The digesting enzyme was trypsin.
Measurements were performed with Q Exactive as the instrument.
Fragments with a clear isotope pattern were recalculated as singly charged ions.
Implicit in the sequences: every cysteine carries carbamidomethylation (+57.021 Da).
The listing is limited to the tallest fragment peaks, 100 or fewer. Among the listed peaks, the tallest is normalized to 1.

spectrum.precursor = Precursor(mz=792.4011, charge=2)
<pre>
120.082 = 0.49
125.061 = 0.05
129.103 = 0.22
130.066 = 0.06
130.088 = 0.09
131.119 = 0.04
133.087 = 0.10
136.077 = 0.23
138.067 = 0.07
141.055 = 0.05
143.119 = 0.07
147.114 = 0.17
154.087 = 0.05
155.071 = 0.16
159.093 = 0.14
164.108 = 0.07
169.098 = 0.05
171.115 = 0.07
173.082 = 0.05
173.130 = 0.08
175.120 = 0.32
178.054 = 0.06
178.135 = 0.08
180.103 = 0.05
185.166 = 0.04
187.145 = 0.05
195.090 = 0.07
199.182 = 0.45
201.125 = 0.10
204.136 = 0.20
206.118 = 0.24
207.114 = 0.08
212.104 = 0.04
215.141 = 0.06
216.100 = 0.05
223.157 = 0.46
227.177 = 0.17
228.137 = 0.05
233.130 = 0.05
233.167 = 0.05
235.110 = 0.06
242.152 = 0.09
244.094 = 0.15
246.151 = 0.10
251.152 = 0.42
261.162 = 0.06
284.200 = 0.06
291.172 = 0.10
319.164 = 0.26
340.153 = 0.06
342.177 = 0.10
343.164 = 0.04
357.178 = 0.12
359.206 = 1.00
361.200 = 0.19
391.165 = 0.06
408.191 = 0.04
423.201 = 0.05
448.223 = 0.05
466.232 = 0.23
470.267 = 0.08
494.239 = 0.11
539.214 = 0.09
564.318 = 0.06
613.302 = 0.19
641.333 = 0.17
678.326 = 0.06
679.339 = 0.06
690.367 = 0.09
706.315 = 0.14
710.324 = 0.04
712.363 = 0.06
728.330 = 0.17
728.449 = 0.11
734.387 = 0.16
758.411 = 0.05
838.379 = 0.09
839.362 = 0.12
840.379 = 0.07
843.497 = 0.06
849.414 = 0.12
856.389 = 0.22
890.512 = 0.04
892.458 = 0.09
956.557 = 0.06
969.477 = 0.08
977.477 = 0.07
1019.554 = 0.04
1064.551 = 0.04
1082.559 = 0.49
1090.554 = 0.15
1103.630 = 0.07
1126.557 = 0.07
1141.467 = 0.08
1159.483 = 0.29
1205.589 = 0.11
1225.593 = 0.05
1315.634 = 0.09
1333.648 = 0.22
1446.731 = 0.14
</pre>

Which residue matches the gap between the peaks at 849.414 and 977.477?
Gap 128.063: glutamine (Q), residue mass 128.059.

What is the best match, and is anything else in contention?
HLQDLQDIFDPSR
Estimated confidence: 90%

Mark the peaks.
y3	359.206
Imm-F	120.082
a2	223.157
b2	251.152
y1	175.120
y11	1333.648
b3-H2O	361.200
b10++	613.302
y6	734.387
y9	1090.554
y12	1446.731
internal LQD	357.178
y7	849.414
b4	494.239
y10	1205.589
y3-NH3	342.177
y11-H2O	1315.634
internal LQDL	470.267
y8	977.477
b10	1225.593